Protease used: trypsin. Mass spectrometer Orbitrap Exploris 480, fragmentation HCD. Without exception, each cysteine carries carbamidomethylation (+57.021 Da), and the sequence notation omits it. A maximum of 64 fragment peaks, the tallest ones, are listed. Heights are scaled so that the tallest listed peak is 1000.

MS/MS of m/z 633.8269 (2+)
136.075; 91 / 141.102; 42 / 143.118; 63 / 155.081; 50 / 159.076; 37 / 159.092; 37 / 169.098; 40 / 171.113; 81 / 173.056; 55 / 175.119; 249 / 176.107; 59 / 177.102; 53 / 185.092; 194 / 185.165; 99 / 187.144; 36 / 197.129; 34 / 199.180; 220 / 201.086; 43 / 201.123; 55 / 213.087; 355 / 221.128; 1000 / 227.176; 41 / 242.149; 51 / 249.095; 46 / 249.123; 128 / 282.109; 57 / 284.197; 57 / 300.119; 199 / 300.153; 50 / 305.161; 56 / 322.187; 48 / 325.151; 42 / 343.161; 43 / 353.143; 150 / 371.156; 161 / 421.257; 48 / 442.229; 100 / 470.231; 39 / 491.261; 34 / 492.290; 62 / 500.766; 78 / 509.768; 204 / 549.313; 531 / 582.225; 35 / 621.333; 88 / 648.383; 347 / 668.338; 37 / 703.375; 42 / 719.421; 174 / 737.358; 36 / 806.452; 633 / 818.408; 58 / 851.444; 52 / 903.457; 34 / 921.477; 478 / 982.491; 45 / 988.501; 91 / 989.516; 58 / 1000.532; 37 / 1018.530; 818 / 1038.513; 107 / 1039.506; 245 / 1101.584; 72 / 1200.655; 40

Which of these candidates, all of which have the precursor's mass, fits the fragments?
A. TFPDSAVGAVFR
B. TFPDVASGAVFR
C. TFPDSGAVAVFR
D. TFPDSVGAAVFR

A, namely TFPDSAVGAVFR. Matched b and y ion counts: 12 for A, 10 for B, 10 for C and 10 for D.

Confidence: confident
Assignments:
* 221.13 = a2
* 1018.53 = y10
* 806.45 = y8
* 549.31 = y5
* 921.48 = y9
* 213.09 = int(PD)
* 648.38 = y6
* 175.12 = y1
* 509.77 = y10++
* 300.12 = int(PDS)
* 185.09 = int(PD-CO)
* 719.42 = y7
* 371.16 = int(PDSA)
* 249.12 = b2
* 171.11 = int(AV)
* 500.77 = y10-H2O++
* 143.12 = int(AV-CO)
* 492.29 = y4
* 282.11 = int(PDS-H2O)
* 305.16 = y2-NH3
* 322.19 = y2
* 421.26 = y3
* 159.08 = int(SA)
* 903.46 = y9-H2O